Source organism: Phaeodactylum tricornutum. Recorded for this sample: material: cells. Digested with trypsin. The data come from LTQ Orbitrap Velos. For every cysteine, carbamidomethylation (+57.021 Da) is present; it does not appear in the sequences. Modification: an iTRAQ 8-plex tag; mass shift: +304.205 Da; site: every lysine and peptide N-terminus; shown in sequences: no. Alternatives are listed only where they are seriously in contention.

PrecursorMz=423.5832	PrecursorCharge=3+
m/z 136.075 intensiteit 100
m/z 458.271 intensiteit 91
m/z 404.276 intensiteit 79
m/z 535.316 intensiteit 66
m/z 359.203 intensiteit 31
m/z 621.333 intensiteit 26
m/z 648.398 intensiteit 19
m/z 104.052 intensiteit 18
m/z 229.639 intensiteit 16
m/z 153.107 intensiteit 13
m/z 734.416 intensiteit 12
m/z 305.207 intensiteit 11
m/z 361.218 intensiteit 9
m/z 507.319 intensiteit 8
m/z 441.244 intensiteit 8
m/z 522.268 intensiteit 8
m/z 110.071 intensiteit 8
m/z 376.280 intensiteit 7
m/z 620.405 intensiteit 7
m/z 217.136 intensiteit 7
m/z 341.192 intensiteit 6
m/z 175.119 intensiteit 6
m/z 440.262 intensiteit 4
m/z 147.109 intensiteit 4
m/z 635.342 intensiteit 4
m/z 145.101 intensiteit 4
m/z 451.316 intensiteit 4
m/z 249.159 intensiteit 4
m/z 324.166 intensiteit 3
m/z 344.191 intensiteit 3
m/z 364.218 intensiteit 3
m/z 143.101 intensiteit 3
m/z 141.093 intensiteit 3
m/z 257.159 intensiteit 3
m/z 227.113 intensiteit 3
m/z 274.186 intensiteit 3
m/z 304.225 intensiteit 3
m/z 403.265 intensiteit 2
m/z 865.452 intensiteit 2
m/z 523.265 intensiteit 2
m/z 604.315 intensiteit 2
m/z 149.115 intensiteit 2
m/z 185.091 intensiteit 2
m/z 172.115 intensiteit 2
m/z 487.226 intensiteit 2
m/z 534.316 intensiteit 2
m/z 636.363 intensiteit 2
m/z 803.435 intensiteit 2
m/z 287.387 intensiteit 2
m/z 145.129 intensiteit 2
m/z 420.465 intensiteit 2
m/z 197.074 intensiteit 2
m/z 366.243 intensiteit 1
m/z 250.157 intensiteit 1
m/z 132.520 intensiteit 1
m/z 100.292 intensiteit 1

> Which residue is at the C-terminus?
Valine (V)

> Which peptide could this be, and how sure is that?
VMLYPSRV (0.99)

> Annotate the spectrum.
104.052 = Imm-M, 136.075 = Imm-Y, 185.091 = int PS, 229.639 = y4++, 257.159 = y2-NH3, 274.186 = y2, 341.192 = int PSR, 344.191 = y3-NH3, 359.203 = y6-NH3++, 361.218 = y3, 376.280 = a1, 404.276 = b1, 440.262 = y4-H2O, 441.244 = y4-NH3, 458.271 = y4, 507.319 = a2, 535.316 = b2, 604.315 = y5-NH3, 620.405 = a3, 621.333 = y5, 648.398 = b3, 734.416 = y6, 865.452 = y7

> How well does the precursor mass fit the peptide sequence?
Expected m/z 423.5828; deviation +1.0 ppm.

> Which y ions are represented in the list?
y2, y3, y4, y5, y6 and y7.

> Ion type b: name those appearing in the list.
b1, b2 and b3.